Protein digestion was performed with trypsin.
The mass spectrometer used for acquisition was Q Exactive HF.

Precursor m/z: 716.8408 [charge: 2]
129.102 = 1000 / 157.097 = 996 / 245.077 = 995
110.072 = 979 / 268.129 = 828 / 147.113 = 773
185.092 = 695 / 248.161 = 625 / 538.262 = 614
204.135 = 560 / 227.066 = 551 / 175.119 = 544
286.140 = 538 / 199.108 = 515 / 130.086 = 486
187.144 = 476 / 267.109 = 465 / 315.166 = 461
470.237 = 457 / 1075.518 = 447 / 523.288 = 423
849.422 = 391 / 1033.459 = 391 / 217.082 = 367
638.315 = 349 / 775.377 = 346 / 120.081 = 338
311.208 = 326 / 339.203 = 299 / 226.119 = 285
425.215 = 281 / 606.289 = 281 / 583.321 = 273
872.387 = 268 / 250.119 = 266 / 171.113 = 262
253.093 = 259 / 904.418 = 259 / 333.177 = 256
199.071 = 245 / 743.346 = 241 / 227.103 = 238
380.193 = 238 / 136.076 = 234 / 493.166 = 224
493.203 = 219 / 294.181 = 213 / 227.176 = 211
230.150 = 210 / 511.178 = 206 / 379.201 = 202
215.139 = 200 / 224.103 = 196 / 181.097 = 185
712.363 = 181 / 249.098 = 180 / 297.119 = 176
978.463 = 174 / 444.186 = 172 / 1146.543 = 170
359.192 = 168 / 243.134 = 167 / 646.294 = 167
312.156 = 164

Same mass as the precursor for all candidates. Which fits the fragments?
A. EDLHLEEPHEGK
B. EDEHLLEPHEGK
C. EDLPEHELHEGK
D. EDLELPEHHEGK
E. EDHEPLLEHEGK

Answer: C
Number of matched b and y ions: 7 for A, 6 for B, 12 for C, 7 for D and 7 for E.

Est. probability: 0.99
Assigned peaks:
imm H: 110.07
y1-18: 129.10
y1-17: 130.09
y1: 147.11
y2: 204.14
a2: 217.08
b2-18: 227.07
b2: 245.08
y3-18: 315.17
y3: 333.18
int HEL: 380.19
y7^2+: 425.22
y4: 470.24
int PEHE: 493.20
y9^2+: 538.26
y5: 583.32
int PEHEL: 606.29
y6: 712.36
int PEHELH: 743.35
y7: 849.42
y8: 978.46
y9: 1075.52